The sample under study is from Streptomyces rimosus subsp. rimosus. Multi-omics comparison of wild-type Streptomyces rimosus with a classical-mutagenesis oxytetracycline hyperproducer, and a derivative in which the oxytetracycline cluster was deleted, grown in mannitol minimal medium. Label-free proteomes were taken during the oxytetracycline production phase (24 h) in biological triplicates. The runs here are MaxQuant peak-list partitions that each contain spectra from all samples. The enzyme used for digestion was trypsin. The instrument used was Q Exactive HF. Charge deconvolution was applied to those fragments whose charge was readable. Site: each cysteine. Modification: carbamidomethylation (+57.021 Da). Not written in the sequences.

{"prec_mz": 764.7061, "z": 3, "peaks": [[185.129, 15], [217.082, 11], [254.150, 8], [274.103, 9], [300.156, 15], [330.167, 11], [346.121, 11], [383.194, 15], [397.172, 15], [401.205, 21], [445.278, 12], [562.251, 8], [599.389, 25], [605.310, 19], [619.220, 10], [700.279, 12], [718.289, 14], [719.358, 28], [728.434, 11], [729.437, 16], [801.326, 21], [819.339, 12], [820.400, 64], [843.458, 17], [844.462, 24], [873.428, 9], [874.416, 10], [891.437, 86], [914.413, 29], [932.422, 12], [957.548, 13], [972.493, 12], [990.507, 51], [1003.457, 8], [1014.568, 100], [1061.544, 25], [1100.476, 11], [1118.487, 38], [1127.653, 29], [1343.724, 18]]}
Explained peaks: 445.28 -> y4+, 605.31 -> y5+, 719.36 -> y6+, 820.40 -> y7+, 891.44 -> y8+, 990.51 -> y9+, 1061.54 -> y10+, 274.10 -> b3+, 619.22 -> b6+, 718.29 -> b7+, 819.34 -> b8+, 932.42 -> b9+, 1003.46 -> b10+, 1118.49 -> b11+, 873.43 -> y8-H2O+, 874.42 -> y8-NH3+, 972.49 -> y9-H2O+, 700.28 -> b7-H2O+, 801.33 -> b8-H2O+, 914.41 -> b9-H2O+, 1100.48 -> b11-H2O+, 185.13 -> IA internal, 300.16 -> IAD internal, 346.12 -> CGQ internal, 401.21 -> TIAD internal
Plausible peptides:
1) SGETEDVTIADLAVATNCGQIK: 0.99
Chemical formula: C94H158N26O38S
Matched intensity: 63%
Bond coverage: 14 of 21
Protein match: Enolase (eno2, A0ABY3Z4Z2)
Position in protein: 365-386
Taxon: Streptomyces rimosus
Precursor neutral mass: 2291.096 Da